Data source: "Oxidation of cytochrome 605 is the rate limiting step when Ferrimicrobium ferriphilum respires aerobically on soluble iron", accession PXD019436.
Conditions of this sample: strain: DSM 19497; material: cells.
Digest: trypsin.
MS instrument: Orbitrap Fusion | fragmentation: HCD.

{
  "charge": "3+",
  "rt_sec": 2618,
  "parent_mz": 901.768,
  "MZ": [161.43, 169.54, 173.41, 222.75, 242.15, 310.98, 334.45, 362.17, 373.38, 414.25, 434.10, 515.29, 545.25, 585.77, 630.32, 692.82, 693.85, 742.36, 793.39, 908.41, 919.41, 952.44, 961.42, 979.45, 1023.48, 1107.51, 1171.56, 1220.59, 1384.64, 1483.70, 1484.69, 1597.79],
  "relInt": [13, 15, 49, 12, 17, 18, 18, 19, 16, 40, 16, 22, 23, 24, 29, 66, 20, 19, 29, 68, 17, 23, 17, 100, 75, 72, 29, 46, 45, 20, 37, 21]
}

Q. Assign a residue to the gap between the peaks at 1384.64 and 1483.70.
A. The spacing comes out at 99.06. That corresponds to valine (V), residue mass 99.07.

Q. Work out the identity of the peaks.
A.
979.45,y9
1023.48,b10
1107.51,y10
908.41,y8
692.82,b13^2
1220.59,y11
1384.64,b13
414.25,y4
630.32,y6
793.39,y7
585.77,b11^2
545.25,y10-H2O^2
952.44,b9
515.29,y5
1483.70,b14
362.17,internal FVD
742.36,b14^2
242.15,internal LQ

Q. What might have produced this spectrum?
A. EAVTN[Deamidated]HDLAAFVDVLQADYDTPAAR
Confidence: fairly confident, 85%

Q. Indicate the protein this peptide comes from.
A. Adenylosuccinate lyase (purB, A0A0D8FWF8), residues 67 to 91.

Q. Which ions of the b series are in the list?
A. b9, b10, b11, b13 and b14.

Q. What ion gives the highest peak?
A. That peak, m/z 979.45, is y9: the last 9 residues (ADYDTPAAR), charge 1+.